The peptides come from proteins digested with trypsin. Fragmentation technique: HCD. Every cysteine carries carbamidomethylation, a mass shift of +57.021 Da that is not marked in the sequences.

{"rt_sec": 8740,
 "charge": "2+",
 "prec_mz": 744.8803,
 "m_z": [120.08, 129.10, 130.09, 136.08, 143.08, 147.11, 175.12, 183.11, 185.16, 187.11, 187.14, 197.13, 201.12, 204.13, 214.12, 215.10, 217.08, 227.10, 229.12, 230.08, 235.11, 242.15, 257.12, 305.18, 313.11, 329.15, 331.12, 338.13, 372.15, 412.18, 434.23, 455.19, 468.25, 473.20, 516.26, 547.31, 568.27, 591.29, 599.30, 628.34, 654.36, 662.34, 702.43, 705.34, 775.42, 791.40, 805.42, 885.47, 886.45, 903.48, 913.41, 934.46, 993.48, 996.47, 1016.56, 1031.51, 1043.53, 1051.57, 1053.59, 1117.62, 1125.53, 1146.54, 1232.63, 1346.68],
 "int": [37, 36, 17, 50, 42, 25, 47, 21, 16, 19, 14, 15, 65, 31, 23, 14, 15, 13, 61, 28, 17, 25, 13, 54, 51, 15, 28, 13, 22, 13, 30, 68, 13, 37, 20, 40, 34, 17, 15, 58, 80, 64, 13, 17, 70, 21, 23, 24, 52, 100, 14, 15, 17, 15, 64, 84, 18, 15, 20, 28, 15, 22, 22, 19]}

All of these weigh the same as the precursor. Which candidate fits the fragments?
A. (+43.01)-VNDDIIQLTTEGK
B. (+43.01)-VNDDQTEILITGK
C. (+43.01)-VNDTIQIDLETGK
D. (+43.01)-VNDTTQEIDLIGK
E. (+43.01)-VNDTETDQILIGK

Which one? C, (+43.01)-VNDTIQIDLETGK. Series b and y, matched ions: 9 for A, 9 for B, 16 for C, 10 for D and 10 for E.

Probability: 99%
Marked peaks: {"903.48": "y8", "775.42": "y7", "455.19": "b4-H2O", "201.12": "internal ID-CO", "1016.56": "y9", "662.34": "y6", "229.12": "internal ID", "305.18": "y3", "886.45": "y8-NH3", "313.11": "internal NDT-H2O", "143.08": "b1", "547.31": "y5", "473.20": "b4", "129.10": "y1-H2O", "568.27": "b5-H2O", "204.13": "y2", "434.23": "y4", "1117.62": "y10", "230.08": "internal ND", "331.12": "internal NDT", "242.15": "internal IQ", "147.11": "y1", "885.47": "y8-H2O", "1232.63": "y11", "372.15": "b3", "187.11": "y2-NH3", "1346.68": "y12", "130.09": "y1-NH3", "217.08": "internal DT", "257.12": "b2"}